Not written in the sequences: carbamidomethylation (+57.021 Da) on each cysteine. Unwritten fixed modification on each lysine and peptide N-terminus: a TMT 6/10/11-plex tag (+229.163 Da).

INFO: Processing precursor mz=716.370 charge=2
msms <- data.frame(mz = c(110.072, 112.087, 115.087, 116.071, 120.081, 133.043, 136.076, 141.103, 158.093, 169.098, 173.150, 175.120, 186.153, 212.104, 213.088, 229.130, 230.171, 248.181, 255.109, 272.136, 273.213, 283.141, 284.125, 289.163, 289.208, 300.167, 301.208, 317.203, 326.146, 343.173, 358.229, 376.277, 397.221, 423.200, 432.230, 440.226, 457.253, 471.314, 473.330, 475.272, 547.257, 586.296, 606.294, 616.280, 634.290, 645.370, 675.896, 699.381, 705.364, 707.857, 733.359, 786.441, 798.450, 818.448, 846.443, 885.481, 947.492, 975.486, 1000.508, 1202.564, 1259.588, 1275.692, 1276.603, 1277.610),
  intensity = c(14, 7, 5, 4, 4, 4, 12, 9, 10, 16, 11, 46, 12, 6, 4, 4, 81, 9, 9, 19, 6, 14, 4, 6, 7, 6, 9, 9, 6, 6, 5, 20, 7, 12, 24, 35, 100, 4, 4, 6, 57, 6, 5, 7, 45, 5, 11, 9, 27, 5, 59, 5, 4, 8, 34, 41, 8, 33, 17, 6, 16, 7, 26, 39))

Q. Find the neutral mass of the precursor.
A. That works out to 1430.725 Da: (m/z − 1.00728) × 2.

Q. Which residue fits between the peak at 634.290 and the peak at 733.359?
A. The peaks are 99.069 apart, matching valine (V) with residue mass 99.068.

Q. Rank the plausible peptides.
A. SN(deam)DSVLEPANR, 0.99

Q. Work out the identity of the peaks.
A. 112.087 = imm. R-NH3; 141.103 = int PA-CO; 158.093 = y1-NH3; 169.098 = int PA; 175.120 = y1; 230.171 = intact tag; 272.136 = y2-NH3; 283.141 = int PAN; 289.163 = y2; 289.208 = a1; 317.203 = b1; 343.173 = y3-NH3; 432.230 = b2; 440.226 = y4-NH3; 457.253 = y4; 547.257 = b3; 586.296 = y5; 606.294 = a4; 616.280 = b4-H2O; 634.290 = b4; 699.381 = y6; 705.364 = a5; 707.857 = parent-NH3 2+; 733.359 = b5; 798.450 = y7; 818.448 = a6; 846.443 = b6; 885.481 = y8; 947.492 = a7; 975.486 = b7; 1000.508 = y9

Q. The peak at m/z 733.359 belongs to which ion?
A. The signal at m/z 733.359 is annotated b5: the first 5 residues (SNDSV), charge 1+.

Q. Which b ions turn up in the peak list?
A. b1, b2, b3, b4, b5, b6 and b7.